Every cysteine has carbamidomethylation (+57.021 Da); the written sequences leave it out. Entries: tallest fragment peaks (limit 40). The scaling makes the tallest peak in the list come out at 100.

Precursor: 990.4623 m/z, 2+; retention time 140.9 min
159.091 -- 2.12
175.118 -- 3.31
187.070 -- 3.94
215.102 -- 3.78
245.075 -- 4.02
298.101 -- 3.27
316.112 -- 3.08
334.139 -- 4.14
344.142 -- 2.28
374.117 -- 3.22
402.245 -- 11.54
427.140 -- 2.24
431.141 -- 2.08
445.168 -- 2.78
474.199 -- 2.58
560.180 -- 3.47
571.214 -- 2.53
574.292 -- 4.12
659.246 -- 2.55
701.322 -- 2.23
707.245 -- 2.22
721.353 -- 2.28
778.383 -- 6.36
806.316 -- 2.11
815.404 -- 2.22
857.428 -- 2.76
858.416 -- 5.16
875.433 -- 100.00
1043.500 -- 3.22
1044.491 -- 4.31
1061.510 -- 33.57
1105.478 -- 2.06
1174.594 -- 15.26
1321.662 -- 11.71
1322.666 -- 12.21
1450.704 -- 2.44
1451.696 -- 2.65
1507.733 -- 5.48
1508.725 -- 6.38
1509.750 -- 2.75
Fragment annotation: 175.118 y1 +R | 402.245 y3 +NI | 574.292 y5 +GD | 721.353 y6 +F | 778.383 y7 +G | 875.433 y8 +P | 1061.510 y9 +W | 1174.594 y10 +L | 1321.662 y11 +F | 1450.704 y12 +E | 1507.733 y13 +G | 215.102 b2 +VD | 344.142 b3 +E | 659.246 b6 +EGE | 806.316 b7 +F | 1105.478 b9 +LW | 857.428 y8-H2O | 1043.500 y9-H2O | 1044.491 y9-NH3 | 187.070 internal EG | 245.075 internal DE | 298.101 internal EEG-H2O | 316.112 internal EEG | 334.139 internal GEF | 374.117 internal DEE | 431.141 internal DEEG | 474.199 internal PGFGD | 159.091 W immonium | 1322.666 y11+i | 1451.696 y12+i | 1508.725 y13+i
Possible sequences:
* VDEEGEFLWPGFGDNIR (near certain)
Precursor error: +2.0 ppm
Intensity explained: 91%
Bond coverage: 13 of 16
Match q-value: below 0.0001
From protein: phosphoenolpyruvate carboxykinase (GTP) (MEDL_62370, A0A8S3UYT5)
Protein positions: 541-557
Protein's organism: Mytilus edulis
Measured neutral mass: 1978.910 Da
Residues the ladder does not order: V1-D2, G13-D14, N15-I16

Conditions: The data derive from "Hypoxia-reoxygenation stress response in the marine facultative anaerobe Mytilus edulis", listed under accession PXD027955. The specimen is from Mytilus edulis. Sample conditions: material: digestive gland mitochondria; extract: phosphoprotein enrichment; treatment: hypoxia-reoxygenation (10 min anoxia, 15 min reoxygenation). Proteolytic enzyme: trypsin. The peptides were measured on Q Exactive.